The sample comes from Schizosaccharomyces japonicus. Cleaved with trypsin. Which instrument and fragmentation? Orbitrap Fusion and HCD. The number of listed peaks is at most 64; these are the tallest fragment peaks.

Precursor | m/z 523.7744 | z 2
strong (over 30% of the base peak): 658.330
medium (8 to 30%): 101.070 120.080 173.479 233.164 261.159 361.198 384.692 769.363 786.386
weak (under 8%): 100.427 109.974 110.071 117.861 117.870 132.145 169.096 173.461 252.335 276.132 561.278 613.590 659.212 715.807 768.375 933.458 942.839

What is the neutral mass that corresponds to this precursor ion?
It comes to 1045.534 Da, via (m/z − 1.00728) × 2.

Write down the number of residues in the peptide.
8 residues.

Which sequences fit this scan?
LFQPAEWR [very high, 99%]

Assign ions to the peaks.
101.070 is immonium Q, 120.080 is immonium F, 169.096 is int PA, 233.164 is a2, 261.159 is b2, 276.132 is int FQ, 361.198 is y2, 384.692 is y6-H2O++, 561.278 is y4, 658.330 is y5, 768.375 is y6-H2O, 769.363 is y6-NH3, 786.386 is y6, 933.458 is y7